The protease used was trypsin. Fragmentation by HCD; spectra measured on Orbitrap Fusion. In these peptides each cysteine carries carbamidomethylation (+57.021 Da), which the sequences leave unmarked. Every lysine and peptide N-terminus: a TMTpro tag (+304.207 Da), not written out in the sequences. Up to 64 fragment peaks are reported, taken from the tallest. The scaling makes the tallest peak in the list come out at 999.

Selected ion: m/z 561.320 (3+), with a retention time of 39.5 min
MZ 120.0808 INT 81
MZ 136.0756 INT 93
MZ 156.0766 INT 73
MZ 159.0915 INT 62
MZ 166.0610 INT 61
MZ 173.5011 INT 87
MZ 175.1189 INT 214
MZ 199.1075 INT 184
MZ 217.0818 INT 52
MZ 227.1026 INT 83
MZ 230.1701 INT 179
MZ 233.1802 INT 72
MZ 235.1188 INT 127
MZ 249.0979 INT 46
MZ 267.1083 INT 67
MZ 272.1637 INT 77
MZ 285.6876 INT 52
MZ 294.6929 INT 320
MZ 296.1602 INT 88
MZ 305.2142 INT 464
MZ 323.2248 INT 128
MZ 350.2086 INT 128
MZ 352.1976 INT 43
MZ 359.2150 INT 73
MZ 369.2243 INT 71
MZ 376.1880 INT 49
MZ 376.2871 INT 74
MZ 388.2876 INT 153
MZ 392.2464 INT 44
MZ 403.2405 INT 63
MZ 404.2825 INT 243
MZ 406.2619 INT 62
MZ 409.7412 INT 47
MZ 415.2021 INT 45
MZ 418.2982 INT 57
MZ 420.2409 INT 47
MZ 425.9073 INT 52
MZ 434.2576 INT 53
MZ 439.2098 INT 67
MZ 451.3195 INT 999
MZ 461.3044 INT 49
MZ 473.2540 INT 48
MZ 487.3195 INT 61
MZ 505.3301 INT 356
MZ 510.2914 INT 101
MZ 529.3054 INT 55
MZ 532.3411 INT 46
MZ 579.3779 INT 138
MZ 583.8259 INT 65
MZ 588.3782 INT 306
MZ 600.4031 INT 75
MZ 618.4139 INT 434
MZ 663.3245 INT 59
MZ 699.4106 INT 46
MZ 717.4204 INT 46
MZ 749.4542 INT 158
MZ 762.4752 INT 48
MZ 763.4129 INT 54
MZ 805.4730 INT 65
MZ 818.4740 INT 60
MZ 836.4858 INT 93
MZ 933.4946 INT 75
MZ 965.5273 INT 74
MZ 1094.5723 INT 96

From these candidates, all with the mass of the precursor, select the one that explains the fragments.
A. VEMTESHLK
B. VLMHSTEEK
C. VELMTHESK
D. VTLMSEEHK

Which one? D, VTLMSEEHK.

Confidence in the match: very high
Fragment annotation:
217.08  internal-SE
249.10  internal-EH-18
267.11  internal-EH
294.69  y2^2
305.21  cleaved tag
350.21  y3-18^2
359.22  y3^2
376.29  a1
404.28  b1
451.32  y1
487.32  b2-18
505.33  b2
588.38  y2
600.40  b3-18
618.41  b3
699.41  y3-18
717.42  y3
749.45  b4
818.47  b5-18
836.49  b5
933.49  y5
965.53  b6
1094.57  b7